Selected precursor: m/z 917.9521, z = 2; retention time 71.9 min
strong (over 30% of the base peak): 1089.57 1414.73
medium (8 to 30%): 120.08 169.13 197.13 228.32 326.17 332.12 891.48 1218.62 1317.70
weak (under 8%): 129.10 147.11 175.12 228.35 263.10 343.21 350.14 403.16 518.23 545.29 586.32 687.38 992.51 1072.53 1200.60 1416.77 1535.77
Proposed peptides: {"FDSAPVEPTGFTTAAPAR": "firm, 99%"}
PTMs: none
Molecular formula: C82H123N21O27
Calculated monoisotopic mass: 1833.8897 Da
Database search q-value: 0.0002
Protein's organism: Kingella kingae
Observed mass: 1833.890 Da
Assigned peaks: 175.12 -> y1; 343.21 -> y3; 586.32 -> y6; 687.38 -> y7; 891.48 -> y9; 992.51 -> y10; 1089.57 -> y11; 545.29 -> y11^2; 1218.62 -> y12; 1317.70 -> y13; 1414.73 -> y14; 263.10 -> b2; 350.14 -> b3; 518.23 -> b5; 1072.53 -> y11-NH3; 1200.60 -> y12-H2O; 332.12 -> b3-H2O; 403.16 -> b4-H2O; 169.13 -> PV-CO internal; 197.13 -> PV internal; 326.17 -> PVE internal; 120.08 -> immonium F

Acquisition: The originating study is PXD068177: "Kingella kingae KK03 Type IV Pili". The sample was sourced from Kingella kingae PYKK081. The digest was prepared with trypsin. What were the spectra measured on? Orbitrap Exploris 480.